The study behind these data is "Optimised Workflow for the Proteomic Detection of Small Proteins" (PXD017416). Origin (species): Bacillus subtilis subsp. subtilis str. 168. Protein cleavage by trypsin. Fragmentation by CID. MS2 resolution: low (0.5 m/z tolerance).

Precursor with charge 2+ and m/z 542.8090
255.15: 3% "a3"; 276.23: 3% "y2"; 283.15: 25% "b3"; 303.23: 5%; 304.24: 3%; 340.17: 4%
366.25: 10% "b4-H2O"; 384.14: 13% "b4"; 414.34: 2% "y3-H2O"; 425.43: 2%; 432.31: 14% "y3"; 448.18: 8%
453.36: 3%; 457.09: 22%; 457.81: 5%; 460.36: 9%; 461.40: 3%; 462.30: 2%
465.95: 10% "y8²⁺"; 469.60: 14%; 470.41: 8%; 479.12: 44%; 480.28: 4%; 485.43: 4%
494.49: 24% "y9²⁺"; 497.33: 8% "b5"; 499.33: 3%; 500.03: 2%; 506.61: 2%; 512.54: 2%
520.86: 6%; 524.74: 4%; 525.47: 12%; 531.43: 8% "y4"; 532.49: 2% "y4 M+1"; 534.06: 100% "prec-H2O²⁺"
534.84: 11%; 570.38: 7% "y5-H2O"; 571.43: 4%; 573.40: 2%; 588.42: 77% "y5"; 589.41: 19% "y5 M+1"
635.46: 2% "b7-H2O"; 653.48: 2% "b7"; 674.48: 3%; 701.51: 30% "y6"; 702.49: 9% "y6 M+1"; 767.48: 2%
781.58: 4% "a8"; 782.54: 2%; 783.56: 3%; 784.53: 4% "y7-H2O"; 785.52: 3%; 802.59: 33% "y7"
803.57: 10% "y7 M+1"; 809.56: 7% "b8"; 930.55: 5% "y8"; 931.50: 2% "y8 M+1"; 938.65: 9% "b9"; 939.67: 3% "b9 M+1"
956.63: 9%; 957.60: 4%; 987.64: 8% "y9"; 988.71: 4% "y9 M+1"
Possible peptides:
* PGQTIGVREK (prob. 0.99)
Mass error: -0.2 ppm
Backbone bonds with an ion: 9 of 9
Protein: Small ribosomal subunit protein uS4 (rpsD, P21466)
Taxon: Bacillus subtilis
Neutral mass: 1083.603 Da
Residues the ladder does not order: none